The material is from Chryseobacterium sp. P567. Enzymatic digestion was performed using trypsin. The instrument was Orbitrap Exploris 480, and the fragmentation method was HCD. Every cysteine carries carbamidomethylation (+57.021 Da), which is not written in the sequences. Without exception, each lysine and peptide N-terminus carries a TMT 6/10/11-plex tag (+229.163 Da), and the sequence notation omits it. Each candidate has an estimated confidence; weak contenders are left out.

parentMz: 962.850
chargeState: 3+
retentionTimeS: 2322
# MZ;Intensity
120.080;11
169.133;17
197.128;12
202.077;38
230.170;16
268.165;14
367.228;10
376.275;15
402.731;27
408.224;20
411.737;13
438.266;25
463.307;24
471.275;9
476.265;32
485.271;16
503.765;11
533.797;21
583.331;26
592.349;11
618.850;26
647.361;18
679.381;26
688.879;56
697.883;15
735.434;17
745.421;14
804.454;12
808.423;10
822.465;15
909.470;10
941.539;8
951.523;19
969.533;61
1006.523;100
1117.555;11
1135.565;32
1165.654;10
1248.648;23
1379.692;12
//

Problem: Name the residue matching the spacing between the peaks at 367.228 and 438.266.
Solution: That is a gap of 71.038, so it matches alanine (A) (residue mass 71.037).

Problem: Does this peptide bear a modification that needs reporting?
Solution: Negative.

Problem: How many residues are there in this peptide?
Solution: A total of 23 residues.

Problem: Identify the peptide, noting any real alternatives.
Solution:
  HAPTVSFPVAGTLMIEPTESESK [secure, 99%]

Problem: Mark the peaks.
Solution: [(1006.523, "y7+"), (969.533, "b7+"), (688.879, "b12-H2O++"), (476.265, "b7-H2O++"), (1135.565, "y8+"), (402.731, "b6-H2O++"), (583.331, "b9++"), (618.850, "b10++"), (679.381, "y4+"), (438.266, "b2+"), (463.307, "y2+"), (1248.648, "y9+"), (533.797, "b8++"), (951.523, "b7-H2O+"), (647.361, "b11++"), (735.434, "b5+"), (169.133, "int(PV-CO)"), (230.170, "tag ion"), (485.271, "b7++"), (697.883, "b12++"), (376.275, "y1+"), (822.465, "b6+"), (268.165, "b3++"), (745.421, "b13-H2O++"), (411.737, "b6++"), (804.454, "b6-H2O+"), (1379.692, "y10+"), (197.128, "int(PV)"), (1117.555, "y8-H2O+"), (120.080, "immonium F"), (503.765, "y7++"), (592.349, "y3+"), (367.228, "b1+"), (808.423, "y5+"), (1165.654, "b9+"), (909.470, "y6+"), (941.539, "a7+")]